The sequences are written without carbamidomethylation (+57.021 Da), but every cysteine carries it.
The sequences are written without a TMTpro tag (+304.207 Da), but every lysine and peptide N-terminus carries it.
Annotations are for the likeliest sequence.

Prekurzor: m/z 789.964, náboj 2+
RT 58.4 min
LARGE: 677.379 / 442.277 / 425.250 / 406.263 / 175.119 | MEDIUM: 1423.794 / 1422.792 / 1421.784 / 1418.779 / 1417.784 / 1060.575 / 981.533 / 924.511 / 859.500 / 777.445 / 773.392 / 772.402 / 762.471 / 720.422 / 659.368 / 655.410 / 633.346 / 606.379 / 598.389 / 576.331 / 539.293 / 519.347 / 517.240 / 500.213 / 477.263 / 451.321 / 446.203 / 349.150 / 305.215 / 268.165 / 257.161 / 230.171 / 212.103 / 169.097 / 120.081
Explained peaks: F immonium 120.081, whole tag 305.215, b1 406.263, y1 451.321, b2 519.347, y2 598.389, b3 606.379, y3 655.410, b4 720.422, b5 777.445, y5 859.500, b6 924.511, b7 981.533, y7 1060.575
Candidate peptides:
1. TISNGFGFK: 0.99
Modified residues: only the fixed ones
Chemical formula: C61[13C]14H117N13[15N]4O19
Backbone bonds with an ion: 8 of 8
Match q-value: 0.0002
Source protein: RAF proto-oncogene serine/threonine-protein kinase (RAF1, P04049)
Location: 10-18
Measured neutral mass: 1577.913 Da

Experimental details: The sample was sourced from Homo sapiens. Conditions of this sample: material: cells. The enzyme used for digestion was trypsin. Acquired with HCD fragmentation.